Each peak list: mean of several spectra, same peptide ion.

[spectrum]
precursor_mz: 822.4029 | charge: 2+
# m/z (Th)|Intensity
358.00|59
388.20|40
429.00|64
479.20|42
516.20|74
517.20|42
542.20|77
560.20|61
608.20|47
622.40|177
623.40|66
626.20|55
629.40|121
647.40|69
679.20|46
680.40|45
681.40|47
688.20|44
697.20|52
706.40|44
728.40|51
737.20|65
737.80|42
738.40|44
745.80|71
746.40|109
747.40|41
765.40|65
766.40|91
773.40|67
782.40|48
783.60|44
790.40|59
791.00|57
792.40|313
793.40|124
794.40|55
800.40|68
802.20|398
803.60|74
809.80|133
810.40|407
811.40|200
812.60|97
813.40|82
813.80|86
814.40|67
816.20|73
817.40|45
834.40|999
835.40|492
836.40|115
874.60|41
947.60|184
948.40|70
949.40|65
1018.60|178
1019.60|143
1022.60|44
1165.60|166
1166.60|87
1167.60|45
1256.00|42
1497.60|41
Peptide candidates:
#1 YSEVM(ox)ALPDSFIQK | secure, 99%
PTMs: oxidation on M5 | Order taken from the database: Y1-V4, P8-D9, S10-F11, I12-Q13
Interpreted peaks:
| m/z | ion |
|---|---|
| 834.40 | y7 |
| 835.40 | y7 iso1 |
| 810.40 | b7 |
| 792.40 | b7-H2O |
| 811.40 | b7 iso1 |
| 947.60 | y8 |
| 1018.60 | y9 |
| 622.40 | y5 |
| 1165.60 | y10 |
| 1019.60 | y9 iso1 |
| 793.40 | b7-H2O iso1 |
| 1166.60 | y10 iso1 |
| 948.40 | y8 iso1 |
| 623.40 | y5 iso1 |
| 626.20 | b5 |
| 782.40 | a7 |
| 608.20 | b5-H2O |
| 1022.60 | b9 |
| 479.20 | b4 |
| 1497.60 | b13 |
| 388.20 | y3 |

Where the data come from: Sample origin: Danio rerio. Fragmented by CID. The fragment scans are low resolution (about ±0.5 m/z).